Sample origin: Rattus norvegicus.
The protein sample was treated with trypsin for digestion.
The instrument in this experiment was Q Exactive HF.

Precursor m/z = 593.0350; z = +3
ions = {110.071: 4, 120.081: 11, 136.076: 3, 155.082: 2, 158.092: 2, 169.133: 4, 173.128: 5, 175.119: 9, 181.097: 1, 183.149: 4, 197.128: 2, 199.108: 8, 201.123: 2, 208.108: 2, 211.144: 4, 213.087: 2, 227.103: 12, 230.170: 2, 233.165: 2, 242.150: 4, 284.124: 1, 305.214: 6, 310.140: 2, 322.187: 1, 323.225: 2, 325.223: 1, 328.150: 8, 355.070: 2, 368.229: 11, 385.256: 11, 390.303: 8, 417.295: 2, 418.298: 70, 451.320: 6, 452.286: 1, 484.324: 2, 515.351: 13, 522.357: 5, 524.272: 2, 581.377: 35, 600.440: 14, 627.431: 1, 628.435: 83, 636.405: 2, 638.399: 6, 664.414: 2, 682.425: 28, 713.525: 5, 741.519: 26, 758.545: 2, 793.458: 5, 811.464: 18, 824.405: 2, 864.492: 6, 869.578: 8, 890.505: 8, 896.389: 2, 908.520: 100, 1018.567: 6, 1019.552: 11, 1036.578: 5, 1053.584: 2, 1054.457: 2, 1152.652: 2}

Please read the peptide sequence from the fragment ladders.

Charge 3+ and m/z 593.0350 put the neutral mass of the precursor at 1776.083 Da.

y ions read from the C-terminal end; the starting point is water plus a proton (19.018):
y1 175.119: +156.101 = R
y3 385.256: +210.137 = possibly L/I + P
y4 484.324: +99.068 = V
y5 581.377: +97.053 = P
y6 682.425: +101.048 = T
y7 811.464: +129.039 = E
y8 908.520: +97.056 = P
y9 1036.578: +128.058 = Q
Delta (MH+ - last y): 740.51 = a stretch of undetermined residues

Reading the b ions from the N-terminus, with a proton (1.007) as the start:
b1 418.298: +417.291 = L/I with the terminal +304.21
b2 515.351: +97.053 = P
b3 628.435: +113.084 = L/I
b4 741.519: +113.084 = L/I
b5 869.578: +128.059 = Q

Result: [TMTpro]-LPLLQPETPV(210.137 Da)R, incomplete where a mass is shown. L is written for L/I.

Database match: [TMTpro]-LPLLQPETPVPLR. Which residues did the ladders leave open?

210.137 Da is PL, whose residues add up to 210.137.
The whole peptide comes to 1776.083 Da, against 1776.083 measured.

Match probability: 0.99
Marked peaks:
175.119: y1
385.256: y3
484.324: y4
581.377: y5
682.425: y6
811.464: y7
908.520: y8
1036.578: y9
418.298: b1
515.351: b2
628.435: b3
741.519: b4
869.578: b5
158.092: y1-NH3
368.229: y3-NH3
664.414: y6-H2O
793.458: y7-H2O
890.505: y8-H2O
1018.567: y9-H2O
1019.552: y9-NH3
390.303: a1
600.440: a3
713.525: a4
169.133: internal PV-CO
181.097: internal TP-H2O
183.149: internal PL-CO
197.128: internal PV
199.108: internal TP
211.144: internal PL
227.103: internal PE
242.150: internal LQ
310.140: internal PET-H2O
328.150: internal PET
452.286: internal PLLQ
524.272: internal PETPV
305.214: cleaved tag